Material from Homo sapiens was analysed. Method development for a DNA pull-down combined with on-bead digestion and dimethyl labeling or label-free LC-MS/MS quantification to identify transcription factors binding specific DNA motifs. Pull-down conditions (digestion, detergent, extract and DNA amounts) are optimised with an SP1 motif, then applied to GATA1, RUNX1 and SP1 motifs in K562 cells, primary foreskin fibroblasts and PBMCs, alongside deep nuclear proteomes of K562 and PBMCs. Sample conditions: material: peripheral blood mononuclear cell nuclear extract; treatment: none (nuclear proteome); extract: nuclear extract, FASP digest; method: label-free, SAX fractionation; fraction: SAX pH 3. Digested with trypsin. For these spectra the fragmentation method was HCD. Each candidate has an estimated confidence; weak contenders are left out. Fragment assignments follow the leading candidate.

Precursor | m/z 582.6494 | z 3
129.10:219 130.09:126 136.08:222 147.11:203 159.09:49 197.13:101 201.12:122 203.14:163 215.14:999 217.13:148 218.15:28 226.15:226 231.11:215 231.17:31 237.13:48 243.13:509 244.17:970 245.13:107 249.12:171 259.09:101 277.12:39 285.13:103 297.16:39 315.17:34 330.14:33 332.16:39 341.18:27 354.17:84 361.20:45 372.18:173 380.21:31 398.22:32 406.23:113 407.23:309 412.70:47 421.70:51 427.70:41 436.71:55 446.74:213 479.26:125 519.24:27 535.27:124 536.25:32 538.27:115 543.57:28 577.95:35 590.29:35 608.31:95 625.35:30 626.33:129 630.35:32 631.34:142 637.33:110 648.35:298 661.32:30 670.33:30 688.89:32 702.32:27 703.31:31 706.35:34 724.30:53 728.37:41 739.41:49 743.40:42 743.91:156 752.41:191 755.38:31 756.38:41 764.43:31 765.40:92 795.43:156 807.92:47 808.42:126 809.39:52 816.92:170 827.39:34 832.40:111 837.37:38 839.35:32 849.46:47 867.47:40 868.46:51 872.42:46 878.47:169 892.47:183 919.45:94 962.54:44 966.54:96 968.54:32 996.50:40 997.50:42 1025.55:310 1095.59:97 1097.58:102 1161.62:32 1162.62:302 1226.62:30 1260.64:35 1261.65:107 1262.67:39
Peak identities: 215.14 (a2) | 244.17 (y2) | 243.13 (b2) | 1025.55 (y8) | 407.23 (y3) | 1162.62 (y9) | 226.15 (y2-18) | 136.08 (imm(Y)) | 129.10 (y1-18) | 231.11 (VM internal) | 147.11 (y1) | 752.41 (y12^2+) | 372.18 (b3) | 816.92 (y13^2+) | 878.47 (y7) | 743.91 (y12-17^2+) | 631.34 (y10^2+) | 130.09 (y1-17) | 808.42 (y13-17^2+) | 479.26 (ELVH internal) | 538.27 (y4) | 637.33 (y5) | 285.13 (HF internal) | 259.09 (EE internal) | 765.40 (y6) | 354.17 (b3-18) | 868.46 (b7) | 237.13 (VH internal) | 807.92 (y13-18^2+) | 361.20 (b6^2+) | 743.40 (y12-18^2+) | 398.22 (HFL internal)
Top hit: LEELVHFLQVMYPK 99%
Modified residues: none; Formula: C83H128N18O21S; Error: +2.4 ppm; Share of listed intensity explained: 60%; Bond coverage: 13 of 13; Taxon: Homo sapiens; Stretches of unproven order: none